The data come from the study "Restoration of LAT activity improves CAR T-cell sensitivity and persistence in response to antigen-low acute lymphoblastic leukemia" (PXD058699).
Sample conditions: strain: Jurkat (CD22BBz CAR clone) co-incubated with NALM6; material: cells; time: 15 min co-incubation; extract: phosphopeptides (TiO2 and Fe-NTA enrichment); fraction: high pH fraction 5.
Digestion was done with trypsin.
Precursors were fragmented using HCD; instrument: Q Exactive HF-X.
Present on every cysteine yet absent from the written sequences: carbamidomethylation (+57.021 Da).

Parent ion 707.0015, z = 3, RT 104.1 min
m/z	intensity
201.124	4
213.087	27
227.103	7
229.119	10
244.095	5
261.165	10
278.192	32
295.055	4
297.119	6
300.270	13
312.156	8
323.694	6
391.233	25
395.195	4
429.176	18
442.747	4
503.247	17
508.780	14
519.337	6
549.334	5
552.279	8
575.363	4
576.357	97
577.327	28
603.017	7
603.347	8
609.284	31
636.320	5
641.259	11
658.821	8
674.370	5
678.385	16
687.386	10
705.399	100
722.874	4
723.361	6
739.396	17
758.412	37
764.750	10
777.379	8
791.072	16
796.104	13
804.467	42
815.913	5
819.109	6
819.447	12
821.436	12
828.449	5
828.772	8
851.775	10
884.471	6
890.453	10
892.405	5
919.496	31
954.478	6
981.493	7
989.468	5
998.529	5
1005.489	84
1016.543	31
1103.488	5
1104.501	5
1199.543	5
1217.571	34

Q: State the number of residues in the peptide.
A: 17 residues.

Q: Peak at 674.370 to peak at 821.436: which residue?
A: For a gap of 147.066, the match is phenylalanine (F), with residue mass 147.068.

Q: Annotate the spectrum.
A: 278.19 [y2+ +PR[Label:13C(6)]], 519.34 [y4+ +QL], 576.36 [y5+ +G], 705.40 [y6+ +E], 804.47 [y7+ +V], 919.50 [y8+ +D], 1016.54 [y9+ +P], 508.78 [y9++], 229.12 [b2+ +LD], 391.23 [b3+ +R[Label:13C(6)]], 577.33 [b4+ +W], 674.37 [b5+ +P], 821.44 [b6+ +F], 261.17 [y2-NH3+], 687.39 [y6-H2O+], 998.53 [y9-H2O+], 722.87 [y13-H3PO4++], 815.91 [y14-H3PO4++], 954.48 [y16-H3PO4++], 890.45 [b7-H3PO4+], 1005.49 [b8-H3PO4+], 503.25 [b8-H3PO4++], 1217.57 [b10-H3PO4+], 609.28 [b10-H3PO4++], 658.82 [b11-H3PO4++], 201.12 [a2+], 213.09 [int DP], 312.16 [int PDV]

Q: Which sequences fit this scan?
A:
1. LDR[Label:13C(6)]WPFS[Phospho]DPDVEGQLPR[Label:13C(6)]: 90%

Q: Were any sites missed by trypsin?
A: Zero.